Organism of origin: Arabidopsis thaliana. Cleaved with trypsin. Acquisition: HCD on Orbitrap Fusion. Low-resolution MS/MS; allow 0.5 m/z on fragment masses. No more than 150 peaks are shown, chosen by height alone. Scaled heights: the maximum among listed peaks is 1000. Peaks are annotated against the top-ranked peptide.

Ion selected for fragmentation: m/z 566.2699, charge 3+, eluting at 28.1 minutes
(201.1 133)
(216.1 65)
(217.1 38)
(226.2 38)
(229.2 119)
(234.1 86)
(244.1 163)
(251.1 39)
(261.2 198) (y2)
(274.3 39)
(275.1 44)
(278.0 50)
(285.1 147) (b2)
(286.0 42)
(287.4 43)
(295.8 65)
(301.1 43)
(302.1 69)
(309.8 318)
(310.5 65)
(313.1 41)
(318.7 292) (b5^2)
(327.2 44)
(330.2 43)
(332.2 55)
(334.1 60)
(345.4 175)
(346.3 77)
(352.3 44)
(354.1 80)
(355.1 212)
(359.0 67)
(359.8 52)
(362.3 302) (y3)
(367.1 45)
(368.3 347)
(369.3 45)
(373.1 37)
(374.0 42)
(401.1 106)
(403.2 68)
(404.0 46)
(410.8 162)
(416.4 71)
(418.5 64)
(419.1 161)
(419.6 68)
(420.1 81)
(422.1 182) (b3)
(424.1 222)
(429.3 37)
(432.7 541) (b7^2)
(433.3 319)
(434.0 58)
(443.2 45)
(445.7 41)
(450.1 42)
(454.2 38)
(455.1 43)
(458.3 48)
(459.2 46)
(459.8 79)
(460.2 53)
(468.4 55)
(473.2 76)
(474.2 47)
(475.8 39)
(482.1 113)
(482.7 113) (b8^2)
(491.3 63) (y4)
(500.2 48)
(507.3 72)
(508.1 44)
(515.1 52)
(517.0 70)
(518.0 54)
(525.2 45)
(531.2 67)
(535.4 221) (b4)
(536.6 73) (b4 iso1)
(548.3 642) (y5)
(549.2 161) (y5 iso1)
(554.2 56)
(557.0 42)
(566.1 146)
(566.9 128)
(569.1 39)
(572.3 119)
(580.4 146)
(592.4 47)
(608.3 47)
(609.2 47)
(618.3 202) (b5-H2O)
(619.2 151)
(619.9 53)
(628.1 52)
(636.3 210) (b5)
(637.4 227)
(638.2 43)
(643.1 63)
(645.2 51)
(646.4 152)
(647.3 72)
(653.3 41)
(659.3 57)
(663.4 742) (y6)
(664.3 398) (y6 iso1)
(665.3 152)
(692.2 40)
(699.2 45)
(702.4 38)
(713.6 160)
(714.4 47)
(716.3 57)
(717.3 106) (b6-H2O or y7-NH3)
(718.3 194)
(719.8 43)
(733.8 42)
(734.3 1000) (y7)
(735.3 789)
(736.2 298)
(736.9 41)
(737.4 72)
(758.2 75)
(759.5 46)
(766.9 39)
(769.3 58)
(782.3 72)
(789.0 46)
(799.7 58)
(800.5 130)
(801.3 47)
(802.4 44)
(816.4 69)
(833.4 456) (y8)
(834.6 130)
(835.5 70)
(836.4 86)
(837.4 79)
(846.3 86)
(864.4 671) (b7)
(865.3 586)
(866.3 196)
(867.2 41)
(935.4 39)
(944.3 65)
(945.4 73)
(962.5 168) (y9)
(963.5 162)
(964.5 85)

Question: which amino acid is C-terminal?
That is lysine (K).

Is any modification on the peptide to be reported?
Yes, this peptide carries oxidation on M1.

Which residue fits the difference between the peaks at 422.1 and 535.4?
The residue matching the gap of 113.3 is leucine or isoleucine (L/I), residue mass 113.1.

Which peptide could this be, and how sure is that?
M[+15.9949]HHLTVEVADGETNK 99%

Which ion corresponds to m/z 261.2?
At m/z 261.2 the ion is y2, which denotes the last 2 residues (NK), charge 1+.

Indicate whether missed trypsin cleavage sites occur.
Missed cleavages: none.

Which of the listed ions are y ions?
y2, y3, y4, y5, y6, y7, y8 and y9.

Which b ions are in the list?
b2, b3, b4, b5, b7 and b8.